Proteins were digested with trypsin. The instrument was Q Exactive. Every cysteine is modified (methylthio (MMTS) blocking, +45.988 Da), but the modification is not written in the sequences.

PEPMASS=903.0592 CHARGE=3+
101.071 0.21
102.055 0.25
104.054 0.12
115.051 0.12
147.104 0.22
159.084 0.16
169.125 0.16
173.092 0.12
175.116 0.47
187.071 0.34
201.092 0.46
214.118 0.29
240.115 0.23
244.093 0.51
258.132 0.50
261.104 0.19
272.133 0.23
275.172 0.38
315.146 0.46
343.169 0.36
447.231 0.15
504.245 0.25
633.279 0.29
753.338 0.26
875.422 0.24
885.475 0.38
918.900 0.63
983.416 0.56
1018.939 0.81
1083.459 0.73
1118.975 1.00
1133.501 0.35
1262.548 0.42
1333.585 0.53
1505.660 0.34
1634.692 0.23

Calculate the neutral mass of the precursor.
2706.156 Da, from (m/z − 1.00728) × 3.

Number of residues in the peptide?
The peptide is 26 residues long.

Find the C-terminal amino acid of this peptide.
It is lysine (K).

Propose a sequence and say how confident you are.
VGGEQAEAEAMETAAEEENKEGGDQK - high, 99%

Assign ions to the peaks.
275.172: y2
504.245: y5
633.279: y6
875.422: y8
1133.501: y10
1262.548: y11
1333.585: y12
1505.660: y14
753.338: y14++
1634.692: y15
918.900: y17++
983.416: y18++
1018.939: y19++
1083.459: y20++
1118.975: y21++
214.118: b3
115.051: GG internal
173.092: TA internal
187.071: GE internal
244.093: EN internal
101.071: Imm-Q
102.055: Imm-E
104.054: Imm-M

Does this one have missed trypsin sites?
No cut occurred after K20, so the count is 1.

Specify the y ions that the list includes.
y2, y5, y6, y8, y10, y11, y12, y14, y15, y17, y18, y19, y20 and y21.

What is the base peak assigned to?
At m/z 1118.975 the ion is y21++, which denotes the last 21 residues (AEAEAMETAAEEENKEGGDQK), charge 2+.

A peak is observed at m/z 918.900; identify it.
The ion observed at m/z 918.900 is y17++. It represents the last 17 residues (AMETAAEEENKEGGDQK), charge 2+.